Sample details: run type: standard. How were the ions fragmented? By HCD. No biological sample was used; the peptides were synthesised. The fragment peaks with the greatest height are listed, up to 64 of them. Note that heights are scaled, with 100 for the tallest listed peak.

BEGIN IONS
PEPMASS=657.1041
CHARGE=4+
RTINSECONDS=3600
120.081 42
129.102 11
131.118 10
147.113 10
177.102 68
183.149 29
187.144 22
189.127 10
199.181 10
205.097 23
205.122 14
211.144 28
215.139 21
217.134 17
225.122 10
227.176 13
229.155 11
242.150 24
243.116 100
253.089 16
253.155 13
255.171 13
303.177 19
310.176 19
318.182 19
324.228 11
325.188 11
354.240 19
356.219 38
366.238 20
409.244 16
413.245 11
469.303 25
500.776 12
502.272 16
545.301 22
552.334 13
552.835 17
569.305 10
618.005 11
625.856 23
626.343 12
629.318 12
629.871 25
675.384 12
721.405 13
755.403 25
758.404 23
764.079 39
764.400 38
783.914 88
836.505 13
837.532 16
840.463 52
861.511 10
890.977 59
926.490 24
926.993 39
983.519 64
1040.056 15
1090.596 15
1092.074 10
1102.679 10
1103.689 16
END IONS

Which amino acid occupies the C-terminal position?
R (arginine).

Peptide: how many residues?
Number of residues: 23.

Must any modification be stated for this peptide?
Yes, the peptide is modified: carbamidomethylation on C12.

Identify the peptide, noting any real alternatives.
GFLQTLNATLGC(+57.02)VLHRLADLEQR - confident

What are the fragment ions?
y2 (303.177), y4 (545.301), y8^2 (500.776), y9^2 (569.305), y10^2 (625.856), y11^2 (675.384), y12^2 (755.403), y13^2 (783.914), y14^2 (840.463), y15^2 (890.977), y16^2 (926.490), y16^3 (618.005), y18^2 (1040.056), y19^2 (1090.596), b2 (205.097), b3 (318.182), b18^2 (983.519), a2 (177.102), internal TL-CO (187.144), internal TL (215.139), internal LQ (242.150), Imm-F (120.081), y16^2 iso1 (926.993)

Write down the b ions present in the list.
b2, b3 and b18.

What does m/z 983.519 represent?
Peak m/z 983.519 -> b18^2: the first 18 residues (GFLQTLNATLGCVLHRLA), charge 2+.

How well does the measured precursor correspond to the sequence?
The mass error is +0.6 ppm, as the calculated m/z is 657.1037.